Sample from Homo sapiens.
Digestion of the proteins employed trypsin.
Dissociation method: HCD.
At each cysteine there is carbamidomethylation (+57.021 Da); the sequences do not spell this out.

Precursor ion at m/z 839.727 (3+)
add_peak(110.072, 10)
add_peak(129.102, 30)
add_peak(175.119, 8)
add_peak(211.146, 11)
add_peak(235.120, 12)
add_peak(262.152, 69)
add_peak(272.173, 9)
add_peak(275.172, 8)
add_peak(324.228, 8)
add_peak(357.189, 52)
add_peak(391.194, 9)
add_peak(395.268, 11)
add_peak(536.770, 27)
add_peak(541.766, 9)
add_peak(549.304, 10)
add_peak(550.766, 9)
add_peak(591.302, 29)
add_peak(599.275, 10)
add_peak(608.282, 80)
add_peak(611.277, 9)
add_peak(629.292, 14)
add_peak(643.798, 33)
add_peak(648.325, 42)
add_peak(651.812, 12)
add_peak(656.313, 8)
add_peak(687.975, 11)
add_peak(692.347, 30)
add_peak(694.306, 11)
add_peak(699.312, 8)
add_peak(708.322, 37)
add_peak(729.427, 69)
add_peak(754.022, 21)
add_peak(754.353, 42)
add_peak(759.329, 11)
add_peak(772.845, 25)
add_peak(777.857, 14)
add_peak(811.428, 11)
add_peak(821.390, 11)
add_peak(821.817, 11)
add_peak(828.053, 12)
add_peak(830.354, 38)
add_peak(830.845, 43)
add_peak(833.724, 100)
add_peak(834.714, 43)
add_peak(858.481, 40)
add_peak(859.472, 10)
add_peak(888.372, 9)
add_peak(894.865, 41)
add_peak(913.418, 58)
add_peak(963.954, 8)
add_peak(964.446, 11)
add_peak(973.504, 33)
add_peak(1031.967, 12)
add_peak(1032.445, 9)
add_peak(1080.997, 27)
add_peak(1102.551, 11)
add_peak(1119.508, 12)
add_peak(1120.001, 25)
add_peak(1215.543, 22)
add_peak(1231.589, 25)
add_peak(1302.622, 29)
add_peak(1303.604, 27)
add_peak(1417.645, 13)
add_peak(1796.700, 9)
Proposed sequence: RAEPHTPSSHDAEEDEPLKESR
Conf.: firm, 99%
Elemental formula: C103H161N33O41 | Theoretical neutral mass: 2516.1528 Da | Share of listed intensity explained: 67% | From protein: Serine/threonine-protein phosphatase 6 regulatory ankyrin repeat subunit C (ANKRD52, Q8NB46) | Protein positions: 504-525 | Neutral mass: 2516.159 Da | Order not shown by the fragments: R1-E3, P4-H5, P7-S9, P17-K19
Assigned peaks:
- 110.072: immonium H
- 175.119: y1
- 211.146: internal-PL
- 235.120: internal-PH
- 262.152: y2
- 357.189: b3
- 391.194: y3
- 541.766: b10-H2O²⁺
- 550.766: b10²⁺
- 591.302: b5
- 599.275: b11-H2O²⁺
- 608.282: b11²⁺
- 643.798: b12²⁺
- 651.812: y11²⁺
- 692.347: b6
- 699.312: b13-H2O²⁺
- 708.322: b13²⁺
- 729.427: y6
- 772.845: b14²⁺
- 777.857: y13²⁺
- 830.354: b15²⁺
- 833.724: parent-H2O³⁺
- 858.481: y7
- 894.865: b16²⁺
- 913.418: y16²⁺
- 973.504: y8
- 1080.997: y19²⁺
- 1102.551: y9
- 1119.508: b20-H2O²⁺
- 1120.001: b20-NH3²⁺
- 1215.543: b11
- 1231.589: y10
- 1302.622: y11
- 1417.645: y12